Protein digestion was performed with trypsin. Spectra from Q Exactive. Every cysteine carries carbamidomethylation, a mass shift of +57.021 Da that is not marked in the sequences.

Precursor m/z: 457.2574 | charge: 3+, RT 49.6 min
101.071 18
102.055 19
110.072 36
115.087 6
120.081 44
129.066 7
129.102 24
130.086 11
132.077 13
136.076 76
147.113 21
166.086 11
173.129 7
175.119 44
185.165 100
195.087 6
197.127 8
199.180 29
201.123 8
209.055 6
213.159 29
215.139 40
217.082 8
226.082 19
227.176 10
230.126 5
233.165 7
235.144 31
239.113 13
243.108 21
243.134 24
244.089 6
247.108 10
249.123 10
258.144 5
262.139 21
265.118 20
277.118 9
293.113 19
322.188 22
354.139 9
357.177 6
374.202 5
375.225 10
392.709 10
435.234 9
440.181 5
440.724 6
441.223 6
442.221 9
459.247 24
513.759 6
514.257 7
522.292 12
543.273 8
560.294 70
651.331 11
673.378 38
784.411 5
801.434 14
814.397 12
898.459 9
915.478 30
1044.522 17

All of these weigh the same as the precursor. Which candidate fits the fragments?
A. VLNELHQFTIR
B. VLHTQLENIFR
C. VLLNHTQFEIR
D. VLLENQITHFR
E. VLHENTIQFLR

Best fit: D

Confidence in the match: confident
Fragment annotation: 175.119 -> y1; 322.188 -> y2; 459.247 -> y3; 230.126 -> y3^2+; 560.294 -> y4; 673.378 -> y5; 801.434 -> y6; 915.478 -> y7; 1044.522 -> y8; 213.159 -> b2; 442.221 -> y3-17; 784.411 -> y6-17; 392.709 -> y6-17^2+; 898.459 -> y7-17; 513.759 -> y8-18^2+; 185.165 -> a2; 197.127 -> internal IT-18; 199.180 -> internal LL-28; 215.139 -> internal IT; 227.176 -> internal LL; 239.113 -> internal TH; 243.108 -> internal NQ; 243.134 -> internal LE; 357.177 -> internal LEN; 101.071 -> Q immonium; 102.055 -> E immonium; 110.072 -> H immonium; 120.081 -> F immonium; 514.257 -> y8-18^2+ M+1